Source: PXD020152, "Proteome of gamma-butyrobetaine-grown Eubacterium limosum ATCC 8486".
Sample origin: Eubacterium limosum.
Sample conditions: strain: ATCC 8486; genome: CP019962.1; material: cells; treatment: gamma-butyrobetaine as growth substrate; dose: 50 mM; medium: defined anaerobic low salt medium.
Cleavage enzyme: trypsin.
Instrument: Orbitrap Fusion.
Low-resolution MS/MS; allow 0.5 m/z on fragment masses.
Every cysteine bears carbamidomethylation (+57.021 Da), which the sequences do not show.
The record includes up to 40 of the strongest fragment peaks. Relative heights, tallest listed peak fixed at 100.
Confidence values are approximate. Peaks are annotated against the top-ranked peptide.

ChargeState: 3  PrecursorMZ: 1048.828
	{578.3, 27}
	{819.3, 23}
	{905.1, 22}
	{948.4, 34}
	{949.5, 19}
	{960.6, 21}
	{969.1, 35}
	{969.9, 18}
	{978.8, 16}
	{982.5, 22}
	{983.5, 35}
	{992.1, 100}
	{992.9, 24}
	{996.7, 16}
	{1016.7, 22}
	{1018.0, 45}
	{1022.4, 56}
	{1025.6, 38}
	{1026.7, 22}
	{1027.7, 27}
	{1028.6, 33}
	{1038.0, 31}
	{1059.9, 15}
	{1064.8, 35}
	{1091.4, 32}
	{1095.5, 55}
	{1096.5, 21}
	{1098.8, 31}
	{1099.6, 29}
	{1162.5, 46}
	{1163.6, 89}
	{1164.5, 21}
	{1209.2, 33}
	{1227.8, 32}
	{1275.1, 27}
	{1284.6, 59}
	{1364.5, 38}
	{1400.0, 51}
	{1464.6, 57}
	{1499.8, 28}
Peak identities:
* 578.3 = y5
* 819.3 = y7
* 948.4 = y8
* 1095.5 = y9
* 992.1 = y17^2
* 1027.7 = y18^2
* 1209.2 = y21^2
* 1091.4 = b9
* 1162.5 = b10
* 969.1 = b17^2
* 1025.6 = b18^2
* 1098.8 = b19^2
* 1163.6 = b20^2
* 1227.8 = b21^2
* 1364.5 = b23^2
* 1400.0 = b24^2
* 1464.6 = b25^2
* 1499.8 = b26^2
* 1016.7 = b18-H2O^2
* 1275.1 = b22-H2O^2
* 949.5 = y8+i
* 1096.5 = y9+i
Leading candidate: YDTANYLHIAPEFGNTELFEQLCAEAK
Est. probability: 99%
Modifications: only the fixed ones; Chemical formula: C141H206N34O46S; Monoisotopic mass: 3143.4546 Da; Intensity explained: 62%